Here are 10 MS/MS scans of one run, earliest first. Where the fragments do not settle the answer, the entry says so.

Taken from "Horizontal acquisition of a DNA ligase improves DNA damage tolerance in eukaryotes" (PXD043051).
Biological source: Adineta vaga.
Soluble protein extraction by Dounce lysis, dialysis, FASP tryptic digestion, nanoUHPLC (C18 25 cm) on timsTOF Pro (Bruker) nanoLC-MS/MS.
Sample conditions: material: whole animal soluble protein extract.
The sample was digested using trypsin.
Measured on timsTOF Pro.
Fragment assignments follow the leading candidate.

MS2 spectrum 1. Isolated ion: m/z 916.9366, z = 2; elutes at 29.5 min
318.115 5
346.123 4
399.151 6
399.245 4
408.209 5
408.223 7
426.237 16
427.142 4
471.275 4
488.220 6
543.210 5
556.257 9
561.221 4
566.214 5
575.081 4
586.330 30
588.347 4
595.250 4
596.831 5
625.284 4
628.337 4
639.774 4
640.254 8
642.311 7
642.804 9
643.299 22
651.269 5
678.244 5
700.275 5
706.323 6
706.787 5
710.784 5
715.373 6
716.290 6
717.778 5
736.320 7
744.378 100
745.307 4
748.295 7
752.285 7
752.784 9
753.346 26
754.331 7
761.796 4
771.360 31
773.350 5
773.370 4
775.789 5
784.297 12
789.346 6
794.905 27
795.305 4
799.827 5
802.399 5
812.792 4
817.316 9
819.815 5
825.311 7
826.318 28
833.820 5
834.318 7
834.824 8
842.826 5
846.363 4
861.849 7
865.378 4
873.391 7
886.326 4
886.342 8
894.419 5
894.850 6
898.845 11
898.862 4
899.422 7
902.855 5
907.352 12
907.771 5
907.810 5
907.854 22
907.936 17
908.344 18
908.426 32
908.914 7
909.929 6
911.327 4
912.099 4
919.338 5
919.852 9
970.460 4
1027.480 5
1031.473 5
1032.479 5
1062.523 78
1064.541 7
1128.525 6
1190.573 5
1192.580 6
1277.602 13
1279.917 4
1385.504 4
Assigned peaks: 586.33 -> y_4, 715.37 -> y_5, 802.40 -> y_6, 1062.52 -> y_8, 1190.57 -> y_9, 1277.60 -> y_10, 744.38 -> y_12++, 794.91 -> y_13++, 346.12 -> b_3, 556.26 -> b_5, 643.30 -> b_6, 771.36 -> b_7, 1031.47 -> b_9, 471.28 -> y_3-H2O, 625.28 -> b_6-H2O, 753.35 -> b_7-H2O, 754.33 -> b_7-NH3, 907.94 -> p-H2O++, 908.43 -> p-NH3++, 426.24 -> internal PISQ, 1032.48 -> b_9 isotope
Leading candidate: DETPISQPYSEPK[Carbamidomethyl]ER - leaning

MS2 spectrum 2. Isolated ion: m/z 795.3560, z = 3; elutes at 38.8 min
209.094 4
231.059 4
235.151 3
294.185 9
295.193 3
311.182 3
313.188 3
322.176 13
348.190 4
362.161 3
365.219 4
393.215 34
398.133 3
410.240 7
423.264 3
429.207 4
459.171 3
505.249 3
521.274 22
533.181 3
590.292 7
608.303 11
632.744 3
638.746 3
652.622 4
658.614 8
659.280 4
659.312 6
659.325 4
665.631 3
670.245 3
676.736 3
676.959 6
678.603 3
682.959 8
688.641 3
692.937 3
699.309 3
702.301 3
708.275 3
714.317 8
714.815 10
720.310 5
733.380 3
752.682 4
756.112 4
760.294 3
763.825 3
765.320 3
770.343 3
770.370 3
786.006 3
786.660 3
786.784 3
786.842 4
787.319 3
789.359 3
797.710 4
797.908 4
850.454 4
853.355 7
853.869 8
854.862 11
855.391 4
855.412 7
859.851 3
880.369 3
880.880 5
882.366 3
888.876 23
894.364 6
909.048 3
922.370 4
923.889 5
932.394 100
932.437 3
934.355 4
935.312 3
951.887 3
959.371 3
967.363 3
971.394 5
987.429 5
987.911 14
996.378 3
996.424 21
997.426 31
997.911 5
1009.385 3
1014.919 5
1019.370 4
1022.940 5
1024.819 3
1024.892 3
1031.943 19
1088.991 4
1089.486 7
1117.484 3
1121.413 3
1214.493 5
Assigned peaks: 423.26 -> y_3, 855.41 -> y_7, 1214.49 -> y_10, 714.32 -> y_12++, 853.36 -> y_14++, 932.39 -> y_16++, 996.42 -> y_17++, 1031.94 -> y_18++, 209.09 -> b_2, 322.18 -> b_3, 393.22 -> b_4, 521.27 -> b_5, 608.30 -> b_6, 765.32 -> b_14++, 888.88 -> b_16++, 786.84 -> y_13-H2O++, 787.32 -> y_13-NH3++, 880.37 -> y_15-NH3++, 923.89 -> y_16-NH3++, 987.43 -> y_17-H2O++, 987.91 -> y_17-NH3++, 1022.94 -> y_18-H2O++, 590.29 -> b_6-H2O, 997.43 -> b_10-NH3, 699.31 -> b_13-NH3++, 294.19 -> a_3, 365.22 -> a_4, 789.36 -> p-H2O+++, 313.19 -> internal IAQ, 348.19 -> internal ALY, 410.24 -> internal PIAQ, 714.82 -> y_12++ isotope
Leading candidate: [Glu->pyro-Glu]-EPIAQSADYGRDEDSC[Carbamidomethyl]NALYK - leaning

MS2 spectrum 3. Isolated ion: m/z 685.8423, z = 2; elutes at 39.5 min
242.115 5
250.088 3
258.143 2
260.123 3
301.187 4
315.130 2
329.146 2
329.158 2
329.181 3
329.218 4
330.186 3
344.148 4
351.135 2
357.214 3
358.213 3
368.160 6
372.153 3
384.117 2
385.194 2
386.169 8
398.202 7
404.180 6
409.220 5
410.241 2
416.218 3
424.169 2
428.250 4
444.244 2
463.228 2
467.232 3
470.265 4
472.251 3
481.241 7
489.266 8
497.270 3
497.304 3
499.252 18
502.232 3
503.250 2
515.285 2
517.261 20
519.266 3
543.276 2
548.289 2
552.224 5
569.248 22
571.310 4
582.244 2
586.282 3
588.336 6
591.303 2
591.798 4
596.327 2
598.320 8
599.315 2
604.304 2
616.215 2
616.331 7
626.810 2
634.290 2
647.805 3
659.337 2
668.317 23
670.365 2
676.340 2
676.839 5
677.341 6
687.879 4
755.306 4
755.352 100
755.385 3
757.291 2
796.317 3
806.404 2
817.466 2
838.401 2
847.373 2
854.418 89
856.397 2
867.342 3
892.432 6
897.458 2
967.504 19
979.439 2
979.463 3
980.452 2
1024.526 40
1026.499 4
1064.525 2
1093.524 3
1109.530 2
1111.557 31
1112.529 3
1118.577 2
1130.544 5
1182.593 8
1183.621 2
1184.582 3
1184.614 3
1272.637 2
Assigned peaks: 409.22 -> y_3, 569.25 -> y_4, 668.32 -> y_5, 755.35 -> y_6, 854.42 -> y_7, 967.50 -> y_8, 1024.53 -> y_9, 1111.56 -> y_10, 1182.59 -> y_11, 591.80 -> y_11++, 260.12 -> b_3, 404.18 -> b_5, 517.26 -> b_6, 616.33 -> b_7, 552.22 -> y_4-NH3, 626.81 -> y_12-NH3++, 242.12 -> b_3-H2O, 329.15 -> b_4-H2O, 386.17 -> b_5-H2O, 499.25 -> b_6-H2O, 598.32 -> b_7-H2O, 489.27 -> a_6, 588.34 -> a_7, 676.84 -> p-H2O++, 258.14 -> internal SGL, 329.18 -> internal ASGL, 357.21 -> internal SGLV, 677.34 -> p-H2O++ isotope
Leading candidate: TSASGLVSVC[Carbamidomethyl]YAR - leaning

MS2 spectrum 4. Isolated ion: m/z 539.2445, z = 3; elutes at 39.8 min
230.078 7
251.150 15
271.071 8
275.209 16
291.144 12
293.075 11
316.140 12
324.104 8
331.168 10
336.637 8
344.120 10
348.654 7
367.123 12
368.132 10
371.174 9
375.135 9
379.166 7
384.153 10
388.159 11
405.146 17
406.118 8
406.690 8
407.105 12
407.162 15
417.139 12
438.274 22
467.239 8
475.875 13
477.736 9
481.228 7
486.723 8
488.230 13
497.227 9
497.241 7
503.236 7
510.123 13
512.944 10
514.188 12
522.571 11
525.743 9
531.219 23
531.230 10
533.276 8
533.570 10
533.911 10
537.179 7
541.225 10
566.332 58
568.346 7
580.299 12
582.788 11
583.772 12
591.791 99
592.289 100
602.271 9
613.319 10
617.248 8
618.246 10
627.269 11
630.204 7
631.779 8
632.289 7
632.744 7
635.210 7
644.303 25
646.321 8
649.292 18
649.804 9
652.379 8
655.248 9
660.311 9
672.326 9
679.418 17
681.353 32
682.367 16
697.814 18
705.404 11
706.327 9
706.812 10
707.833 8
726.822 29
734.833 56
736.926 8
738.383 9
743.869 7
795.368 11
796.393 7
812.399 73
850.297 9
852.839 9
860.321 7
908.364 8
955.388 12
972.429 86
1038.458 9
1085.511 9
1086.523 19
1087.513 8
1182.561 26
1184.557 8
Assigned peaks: 275.21 -> y_2, 438.27 -> y_3, 566.33 -> y_4, 681.35 -> y_5, 812.40 -> y_6, 972.43 -> y_7, 486.72 -> y_7++, 1085.51 -> y_8, 1182.56 -> y_9, 591.79 -> y_9++, 649.29 -> y_10++, 706.33 -> y_11++, 734.83 -> y_12++, 531.22 -> b_5, 644.30 -> b_6, 795.37 -> y_6-NH3, 955.39 -> y_7-NH3, 582.79 -> y_9-H2O++, 697.81 -> y_11-NH3++, 417.14 -> b_4-NH3, 514.19 -> b_5-NH3, 627.27 -> b_6-NH3, 291.14 -> a_3, 533.57 -> p-NH3+++, 230.08 -> internal ND, 371.17 -> internal PLC[Carbamidomethyl], 375.14 -> internal MDQ, 384.15 -> internal GNDP, 407.11 -> internal C[Carbamidomethyl]MD, 617.25 -> internal PLC[Carbamidomethyl]MD, 592.29 -> y_9++ isotope
Leading candidate: FGNDPLC[Carbamidomethyl]MDQYKK - leaning

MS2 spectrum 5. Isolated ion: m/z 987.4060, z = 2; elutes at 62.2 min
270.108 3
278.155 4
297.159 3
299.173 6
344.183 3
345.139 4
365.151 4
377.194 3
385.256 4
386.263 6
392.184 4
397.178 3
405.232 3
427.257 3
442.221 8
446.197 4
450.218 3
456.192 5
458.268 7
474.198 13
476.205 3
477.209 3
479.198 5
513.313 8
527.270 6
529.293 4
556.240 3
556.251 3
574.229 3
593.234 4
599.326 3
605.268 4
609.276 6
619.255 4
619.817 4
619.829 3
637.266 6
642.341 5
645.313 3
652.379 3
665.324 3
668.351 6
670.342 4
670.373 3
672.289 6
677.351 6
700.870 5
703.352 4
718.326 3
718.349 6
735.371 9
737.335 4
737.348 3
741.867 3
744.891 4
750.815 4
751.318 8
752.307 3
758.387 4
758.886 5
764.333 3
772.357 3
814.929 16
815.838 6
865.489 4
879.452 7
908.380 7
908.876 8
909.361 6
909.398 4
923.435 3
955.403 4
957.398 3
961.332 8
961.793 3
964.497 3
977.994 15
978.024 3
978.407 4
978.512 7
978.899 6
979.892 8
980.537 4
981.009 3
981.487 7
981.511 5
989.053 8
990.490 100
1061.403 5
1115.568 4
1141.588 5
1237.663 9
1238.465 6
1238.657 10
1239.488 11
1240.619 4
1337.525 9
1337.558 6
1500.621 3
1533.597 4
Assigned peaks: 278.16 -> y_2, 556.24 -> y_4, 955.40 -> y_7, 1337.56 -> y_11, 1500.62 -> y_12, 750.82 -> y_12++, 908.38 -> y_14++, 474.20 -> b_4, 637.27 -> b_5, 1533.60 -> b_13, 456.19 -> b_4-H2O, 619.26 -> b_5-H2O, 718.33 -> b_6-H2O, 978.41 -> p-H2O++, 978.90 -> p-NH3++, 908.88 -> y_14++ isotope
Leading candidate: GTWEYVD[Dehydrated]GEHFDDYMK - doubtful; or GTWEYVDGE[Dehydrated]HFDDYMK - doubtful
Localization is not certain.

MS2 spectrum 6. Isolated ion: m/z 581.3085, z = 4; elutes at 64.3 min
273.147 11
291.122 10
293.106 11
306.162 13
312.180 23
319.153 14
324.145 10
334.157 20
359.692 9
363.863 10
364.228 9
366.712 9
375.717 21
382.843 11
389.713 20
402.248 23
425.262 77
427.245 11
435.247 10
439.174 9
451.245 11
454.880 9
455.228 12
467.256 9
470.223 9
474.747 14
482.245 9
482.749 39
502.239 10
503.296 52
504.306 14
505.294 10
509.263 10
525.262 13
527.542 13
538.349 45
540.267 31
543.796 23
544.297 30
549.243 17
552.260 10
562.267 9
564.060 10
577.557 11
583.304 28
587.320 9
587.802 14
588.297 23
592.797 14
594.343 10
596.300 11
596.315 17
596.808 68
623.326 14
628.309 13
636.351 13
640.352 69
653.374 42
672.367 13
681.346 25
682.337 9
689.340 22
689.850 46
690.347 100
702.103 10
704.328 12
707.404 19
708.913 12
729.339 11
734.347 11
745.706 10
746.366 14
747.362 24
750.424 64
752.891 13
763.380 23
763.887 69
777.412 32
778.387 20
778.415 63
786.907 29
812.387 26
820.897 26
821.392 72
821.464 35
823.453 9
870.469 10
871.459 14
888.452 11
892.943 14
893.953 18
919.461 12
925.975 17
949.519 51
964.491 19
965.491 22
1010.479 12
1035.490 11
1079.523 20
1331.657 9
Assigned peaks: 312.18 -> y_2, 425.26 -> y_3, 538.35 -> y_4, 653.37 -> y_5, 750.42 -> y_6, 375.72 -> y_6++, 821.46 -> y_7, 949.52 -> y_8, 543.80 -> y_9++, 707.40 -> y_12++, 870.47 -> y_14++, 623.33 -> y_15+++, 583.30 -> b_5, 746.37 -> b_6, 1010.48 -> b_8, 786.91 -> b_13++, 892.94 -> b_15++, 636.35 -> y_5-NH3, 925.98 -> y_15-NH3++, 729.34 -> b_6-NH3, 778.39 -> b_13-NH3++, 544.30 -> y_9++ isotope
Leading candidate: AFVHQYYTLLHQAPN[Deamidated]LLHR - confident
Theoretical neutral mass: 2321.2069 Da; Precursor mass error: -0.9 ppm; Explained intensity: 28%

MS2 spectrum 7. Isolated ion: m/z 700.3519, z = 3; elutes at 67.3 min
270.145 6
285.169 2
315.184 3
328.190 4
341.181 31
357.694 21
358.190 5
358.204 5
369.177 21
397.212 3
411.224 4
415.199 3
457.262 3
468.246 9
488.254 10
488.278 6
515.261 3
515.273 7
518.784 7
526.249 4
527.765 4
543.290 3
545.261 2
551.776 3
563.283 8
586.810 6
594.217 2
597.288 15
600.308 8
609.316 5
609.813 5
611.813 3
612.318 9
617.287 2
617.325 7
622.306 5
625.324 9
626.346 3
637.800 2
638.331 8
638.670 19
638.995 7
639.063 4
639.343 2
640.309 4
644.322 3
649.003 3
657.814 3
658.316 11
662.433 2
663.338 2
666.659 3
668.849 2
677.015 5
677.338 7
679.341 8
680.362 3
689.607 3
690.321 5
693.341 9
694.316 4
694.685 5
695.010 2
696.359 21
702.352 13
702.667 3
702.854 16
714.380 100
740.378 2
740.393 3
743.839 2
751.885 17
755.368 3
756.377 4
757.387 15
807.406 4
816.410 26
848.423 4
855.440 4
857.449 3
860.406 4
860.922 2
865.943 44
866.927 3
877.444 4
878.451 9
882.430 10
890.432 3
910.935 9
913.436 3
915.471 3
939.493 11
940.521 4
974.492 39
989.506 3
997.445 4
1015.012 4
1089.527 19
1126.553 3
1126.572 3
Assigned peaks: 488.28 -> y_4, 617.33 -> y_5, 714.38 -> y_6, 357.69 -> y_6++, 877.44 -> y_7, 974.49 -> y_8, 1089.53 -> y_9, 545.26 -> y_9++, 609.32 -> y_10++, 702.35 -> y_11++, 751.89 -> y_12++, 816.41 -> y_13++, 865.94 -> y_14++, 915.47 -> y_15++, 638.33 -> y_16+++, 369.18 -> b_4, 468.25 -> b_5, 597.29 -> b_6, 696.36 -> b_7, 882.43 -> b_8, 563.28 -> b_10++, 611.81 -> b_11++, 693.34 -> b_12++, 600.31 -> y_5-NH3, 860.41 -> y_7-NH3, 807.41 -> y_13-H2O++, 341.18 -> a_4, 694.69 -> p-NH3+++, 315.18 -> internal WK, 328.19 -> internal VVE, 397.21 -> internal DT[Dehydrated]VV, 411.22 -> internal T[Dehydrated]VVE, 415.20 -> internal EVW, 543.29 -> internal EVWK, 609.81 -> y_10++ isotope, 638.67 -> y_16+++ isotope, 702.85 -> y_11++ isotope
Leading candidate: ADT[Dehydrated]VVEVWKDPYPEELAR - tentative; or AD[Dehydrated]TVVEVWKDPYPEELAR - doubtful
Localization is not certain.

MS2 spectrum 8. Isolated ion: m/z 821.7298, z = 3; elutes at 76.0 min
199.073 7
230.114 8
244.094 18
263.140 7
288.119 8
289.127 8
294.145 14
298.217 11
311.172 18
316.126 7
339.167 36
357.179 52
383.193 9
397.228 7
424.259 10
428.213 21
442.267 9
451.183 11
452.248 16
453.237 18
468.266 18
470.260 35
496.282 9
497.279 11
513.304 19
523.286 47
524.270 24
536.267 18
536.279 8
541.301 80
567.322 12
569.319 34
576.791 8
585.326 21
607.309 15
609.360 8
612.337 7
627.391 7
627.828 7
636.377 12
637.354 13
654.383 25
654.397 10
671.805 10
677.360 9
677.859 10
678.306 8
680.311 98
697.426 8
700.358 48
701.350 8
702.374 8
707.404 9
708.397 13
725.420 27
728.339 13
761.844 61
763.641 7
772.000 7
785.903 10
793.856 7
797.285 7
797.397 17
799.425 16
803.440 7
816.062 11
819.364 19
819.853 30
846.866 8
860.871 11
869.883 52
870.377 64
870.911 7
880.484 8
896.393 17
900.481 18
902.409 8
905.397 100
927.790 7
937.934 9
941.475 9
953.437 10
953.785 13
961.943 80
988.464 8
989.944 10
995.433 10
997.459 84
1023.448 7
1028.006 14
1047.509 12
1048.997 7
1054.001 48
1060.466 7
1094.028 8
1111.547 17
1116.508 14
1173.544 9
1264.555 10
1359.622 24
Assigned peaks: nothing assigned
Leading candidate: no confident match

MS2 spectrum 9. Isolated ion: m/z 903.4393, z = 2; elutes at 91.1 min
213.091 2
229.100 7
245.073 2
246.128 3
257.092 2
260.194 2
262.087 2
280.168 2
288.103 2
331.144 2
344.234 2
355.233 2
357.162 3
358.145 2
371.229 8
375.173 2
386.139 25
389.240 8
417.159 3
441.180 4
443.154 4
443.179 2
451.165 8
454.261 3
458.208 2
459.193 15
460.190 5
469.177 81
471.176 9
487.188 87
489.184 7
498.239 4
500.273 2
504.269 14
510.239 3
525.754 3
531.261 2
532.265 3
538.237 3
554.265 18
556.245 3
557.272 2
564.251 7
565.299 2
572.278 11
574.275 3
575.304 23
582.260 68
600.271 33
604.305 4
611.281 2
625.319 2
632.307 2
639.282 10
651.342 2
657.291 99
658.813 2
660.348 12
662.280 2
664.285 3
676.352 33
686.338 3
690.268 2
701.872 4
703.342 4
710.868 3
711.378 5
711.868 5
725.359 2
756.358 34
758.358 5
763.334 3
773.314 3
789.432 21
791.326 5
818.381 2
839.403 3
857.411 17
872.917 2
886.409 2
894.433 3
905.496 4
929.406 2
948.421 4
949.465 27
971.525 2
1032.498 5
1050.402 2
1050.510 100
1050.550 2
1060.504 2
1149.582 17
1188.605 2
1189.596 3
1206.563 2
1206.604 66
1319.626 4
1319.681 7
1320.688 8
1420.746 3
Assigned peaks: 260.19 -> y_2, 389.24 -> y_3, 504.27 -> y_4, 575.30 -> y_5, 676.35 -> y_6, 789.43 -> y_7, 949.47 -> y_8, 1050.51 -> y_9, 525.75 -> y_9++, 1149.58 -> y_10, 1206.60 -> y_11, 1319.68 -> y_12, 660.35 -> y_12++, 1420.75 -> y_13, 710.87 -> y_13++, 257.09 -> b_2, 386.14 -> b_3, 487.19 -> b_4, 600.27 -> b_5, 657.29 -> b_6, 756.36 -> b_7, 857.41 -> b_8, 371.23 -> y_3-H2O, 1032.50 -> y_9-H2O, 1188.61 -> y_11-H2O, 1189.60 -> y_11-NH3, 651.34 -> y_12-H2O++, 701.87 -> y_13-H2O++, 469.18 -> b_4-H2O, 582.26 -> b_5-H2O, 639.28 -> b_6-H2O, 839.40 -> b_8-H2O, 229.10 -> a_2, 358.15 -> a_3, 459.19 -> a_4, 572.28 -> a_5, 894.43 -> p-H2O++, 262.09 -> internal TC[Carbamidomethyl], 417.16 -> internal TADE, 1320.69 -> y_12 isotope
Leading candidate: C[Pyro-carbamidomethyl]IETLGVTC[Carbamidomethyl]LTADELK - leaning

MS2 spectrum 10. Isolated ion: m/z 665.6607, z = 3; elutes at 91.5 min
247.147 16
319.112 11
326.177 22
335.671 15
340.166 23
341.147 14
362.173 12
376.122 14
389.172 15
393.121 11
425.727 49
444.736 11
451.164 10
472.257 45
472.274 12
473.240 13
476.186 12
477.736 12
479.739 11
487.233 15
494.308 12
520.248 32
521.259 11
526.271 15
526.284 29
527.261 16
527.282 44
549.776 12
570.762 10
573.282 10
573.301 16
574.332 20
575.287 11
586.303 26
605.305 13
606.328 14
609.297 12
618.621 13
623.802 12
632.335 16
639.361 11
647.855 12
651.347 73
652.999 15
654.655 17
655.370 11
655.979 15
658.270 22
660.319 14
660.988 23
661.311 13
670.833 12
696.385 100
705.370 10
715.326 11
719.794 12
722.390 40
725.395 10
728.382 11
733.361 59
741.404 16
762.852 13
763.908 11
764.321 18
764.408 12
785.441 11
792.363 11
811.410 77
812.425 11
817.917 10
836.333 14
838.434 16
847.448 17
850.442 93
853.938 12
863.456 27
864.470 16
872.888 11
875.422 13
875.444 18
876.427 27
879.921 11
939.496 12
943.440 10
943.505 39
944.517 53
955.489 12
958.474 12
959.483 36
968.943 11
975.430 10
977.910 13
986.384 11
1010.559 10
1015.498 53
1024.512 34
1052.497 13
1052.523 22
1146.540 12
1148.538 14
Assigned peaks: 526.27 -> y_4, 639.36 -> y_5, 696.39 -> y_6, 811.41 -> y_7, 958.47 -> y_8, 479.74 -> y_8++, 1015.50 -> y_9, 1146.54 -> y_10, 959.48 -> y_8 isotope
Leading candidate: EVASLFAQ[Deamidated]MGFDGLFFGR at M+2 - tentative; or EVASLFAQMGFDGLFFGR at M+3 - tentative
The extra dalton could be deamidation or an isotope peak.